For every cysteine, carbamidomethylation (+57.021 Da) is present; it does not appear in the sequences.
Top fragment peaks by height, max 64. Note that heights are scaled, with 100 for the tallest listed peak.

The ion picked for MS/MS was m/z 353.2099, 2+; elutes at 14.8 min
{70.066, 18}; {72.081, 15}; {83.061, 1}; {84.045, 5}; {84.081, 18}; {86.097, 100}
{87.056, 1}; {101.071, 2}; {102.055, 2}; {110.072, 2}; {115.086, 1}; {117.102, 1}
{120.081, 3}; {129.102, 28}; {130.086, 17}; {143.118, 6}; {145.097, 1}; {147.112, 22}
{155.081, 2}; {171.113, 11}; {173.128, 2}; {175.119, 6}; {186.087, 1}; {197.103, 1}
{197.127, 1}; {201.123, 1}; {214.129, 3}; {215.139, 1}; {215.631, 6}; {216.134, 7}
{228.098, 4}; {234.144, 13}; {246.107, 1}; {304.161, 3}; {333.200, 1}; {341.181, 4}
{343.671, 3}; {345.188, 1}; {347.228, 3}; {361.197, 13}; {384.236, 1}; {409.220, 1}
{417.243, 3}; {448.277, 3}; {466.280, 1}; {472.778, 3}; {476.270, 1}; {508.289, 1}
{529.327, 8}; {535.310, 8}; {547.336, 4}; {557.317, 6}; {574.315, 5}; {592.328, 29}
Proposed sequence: LGSTISK, very strong, 99%
Theoretical neutral mass: 704.4069 Da | Precursor mass error: -2.3 ppm | Share of listed intensity explained: 70% | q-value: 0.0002
Peaks accounted for: y1 at 147.112, y2 at 234.144, y3 at 347.228, y4 at 448.277, y5 at 535.310, y6 at 592.328, b2 at 171.113, y1-18 at 129.102, y1-17 at 130.086, y2-18 at 216.134, y6-18 at 574.315, b4-18 at 341.181, a2 at 143.118, internal-IS-28 at 173.128, internal-TI-18 at 197.127, internal-IS at 201.123, internal-TI at 215.139, internal-GST-18 at 228.098, internal-GST at 246.107, imm(K-17) at 84.081, imm(L/I) at 86.097

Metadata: The sample was prepared from Nasonia vitripennis. Digest: trypsin. Spectra from Q Exactive HF.